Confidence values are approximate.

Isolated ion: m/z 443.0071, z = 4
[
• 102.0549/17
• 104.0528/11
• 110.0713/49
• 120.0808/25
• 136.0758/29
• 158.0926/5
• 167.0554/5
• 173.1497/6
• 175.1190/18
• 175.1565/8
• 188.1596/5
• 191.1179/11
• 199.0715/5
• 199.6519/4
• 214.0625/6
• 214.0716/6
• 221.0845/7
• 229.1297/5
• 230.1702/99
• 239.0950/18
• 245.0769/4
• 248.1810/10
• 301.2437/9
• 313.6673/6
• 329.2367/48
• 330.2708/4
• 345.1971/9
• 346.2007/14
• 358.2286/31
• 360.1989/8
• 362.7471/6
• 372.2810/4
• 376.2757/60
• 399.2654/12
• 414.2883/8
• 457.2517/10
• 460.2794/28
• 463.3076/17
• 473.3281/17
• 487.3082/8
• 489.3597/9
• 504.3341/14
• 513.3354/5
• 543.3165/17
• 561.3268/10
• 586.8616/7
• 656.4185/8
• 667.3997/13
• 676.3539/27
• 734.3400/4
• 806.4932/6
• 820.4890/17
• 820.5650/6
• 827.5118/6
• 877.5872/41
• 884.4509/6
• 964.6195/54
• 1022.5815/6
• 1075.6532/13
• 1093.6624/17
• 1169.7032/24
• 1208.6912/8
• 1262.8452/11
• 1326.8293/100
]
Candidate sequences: {"[TMT6plex]-VMTDESGK[TMT6plex]SK[TMT6plex]": 0.99}
Mods: a TMT 6/10/11-plex tag on the N-terminus, a TMT 6/10/11-plex tag on K8 and a TMT 6/10/11-plex tag on K10
Chemical formula: C67[13C]12H136N15[15N]3O24S
Monoisotopic mass: 1768.0009 Da
Mass error: -0.9 ppm
Share of listed intensity explained: 45%
Bond coverage: 9 of 9
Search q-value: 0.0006
Peak assignments: 376.28 -> y1 +K[TMT6plex], 463.31 -> y2 +S, 820.57 -> y3 +K[TMT6plex], 877.59 -> y4 +G, 964.62 -> y5 +S, 1093.66 -> y6 +E, 1208.69 -> y7 +D, 329.24 -> b1 +[TMT6plex]-V, 460.28 -> b2 +M, 561.33 -> b3 +T, 676.35 -> b4 +D, 1075.65 -> y6-H2O, 543.32 -> b3-H2O, 301.24 -> a1, 102.05 -> immonium E, 104.05 -> immonium M, 230.17 -> whole tag

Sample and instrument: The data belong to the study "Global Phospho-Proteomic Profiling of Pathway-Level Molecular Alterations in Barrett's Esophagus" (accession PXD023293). This sample is of Homo sapiens origin. Recorded for this sample: material: esophageal biopsy; multiplexed: Barrett's esophagus, paired adjacent normal and non-Barrett's control biopsies. Digestion was done with trypsin. Spectra were acquired on Q Exactive HF-X. The peak lists were processed by MaxQuant, which moves fragments of known charge to their 1+ m/z.